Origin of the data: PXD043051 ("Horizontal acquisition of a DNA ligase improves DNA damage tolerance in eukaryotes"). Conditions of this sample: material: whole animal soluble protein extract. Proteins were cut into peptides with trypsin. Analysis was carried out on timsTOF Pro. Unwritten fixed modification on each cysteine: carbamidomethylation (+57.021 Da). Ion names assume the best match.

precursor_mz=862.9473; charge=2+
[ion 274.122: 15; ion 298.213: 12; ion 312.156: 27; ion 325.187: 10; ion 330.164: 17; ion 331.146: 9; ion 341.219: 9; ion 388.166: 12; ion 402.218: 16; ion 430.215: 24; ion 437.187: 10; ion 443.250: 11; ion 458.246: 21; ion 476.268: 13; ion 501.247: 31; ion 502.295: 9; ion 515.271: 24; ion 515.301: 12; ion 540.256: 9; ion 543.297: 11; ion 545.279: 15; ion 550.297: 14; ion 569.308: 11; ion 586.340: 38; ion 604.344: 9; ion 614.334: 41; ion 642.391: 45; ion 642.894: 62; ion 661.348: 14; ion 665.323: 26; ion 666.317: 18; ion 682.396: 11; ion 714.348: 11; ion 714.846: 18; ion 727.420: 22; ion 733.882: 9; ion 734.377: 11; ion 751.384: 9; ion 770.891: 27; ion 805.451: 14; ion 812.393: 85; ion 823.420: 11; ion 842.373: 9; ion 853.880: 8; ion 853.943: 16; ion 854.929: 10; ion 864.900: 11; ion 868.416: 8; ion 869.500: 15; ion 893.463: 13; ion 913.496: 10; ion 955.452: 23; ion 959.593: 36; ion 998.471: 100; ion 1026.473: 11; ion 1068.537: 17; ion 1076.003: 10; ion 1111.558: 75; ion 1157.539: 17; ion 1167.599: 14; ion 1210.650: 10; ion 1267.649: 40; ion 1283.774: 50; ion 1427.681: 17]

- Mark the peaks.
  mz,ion
274.122,int(IC)
298.213,b3
331.146,int(ICG)
430.215,int(ICGV)
458.246,b4
515.271,b5
550.297,y4
586.340,a6
614.334,b6
665.323,y5
714.348,y11^2
714.846,y11^2 iso1
727.420,b7
770.891,y12^2
812.393,y6
853.943,parent-H2O^2
913.496,b8
998.471,y7
1111.558,y8
1267.649,y10
1427.681,y11

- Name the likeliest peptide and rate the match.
  AIICGVLWFDEVFR
Probability: 99%
Lower-ranked matches: none in contention
Probable co-eluting peptide: ESIIPQVPLFQILTK (2+, m/z 863.51): b3 330.164, b4 443.250, y8 959.593, y11 1283.774